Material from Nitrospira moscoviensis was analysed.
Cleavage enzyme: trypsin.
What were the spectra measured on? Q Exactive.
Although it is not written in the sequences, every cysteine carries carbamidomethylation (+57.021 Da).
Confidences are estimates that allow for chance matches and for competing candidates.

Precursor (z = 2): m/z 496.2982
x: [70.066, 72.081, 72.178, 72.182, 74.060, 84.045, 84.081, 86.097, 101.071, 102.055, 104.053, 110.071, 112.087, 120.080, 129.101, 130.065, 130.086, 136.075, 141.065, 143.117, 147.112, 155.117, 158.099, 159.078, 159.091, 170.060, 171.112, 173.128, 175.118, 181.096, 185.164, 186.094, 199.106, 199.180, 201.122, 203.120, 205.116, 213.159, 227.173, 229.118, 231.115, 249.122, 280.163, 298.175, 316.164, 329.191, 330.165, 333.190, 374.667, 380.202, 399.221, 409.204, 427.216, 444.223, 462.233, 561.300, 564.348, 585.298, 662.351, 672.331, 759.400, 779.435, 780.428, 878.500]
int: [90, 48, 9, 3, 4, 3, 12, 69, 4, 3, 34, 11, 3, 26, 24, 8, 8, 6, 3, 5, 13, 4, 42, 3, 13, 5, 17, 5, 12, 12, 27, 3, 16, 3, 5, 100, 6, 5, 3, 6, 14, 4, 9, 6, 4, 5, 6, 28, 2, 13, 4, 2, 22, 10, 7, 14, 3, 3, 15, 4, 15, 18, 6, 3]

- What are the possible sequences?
    IVTNYLIR (prob. 95%)

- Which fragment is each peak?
  72.08 = imm. V, 74.06 = imm. T, 86.10 = imm. L/I, 112.09 = imm. R-NH3, 136.08 = imm. Y, 175.12 = y1, 185.16 = a2, 213.16 = b2, 564.35 = y4, 779.44 = y6, 878.50 = y7
Further peaks fit a co-eluting peptide: MVPTVEWK, charge 2, m/z 495.26; its peaks: 147.11 = y1, 231.12 = b2, 333.19 = y2, 462.23 = y3, 561.30 = y4, 662.35 = y5, 759.40 = y6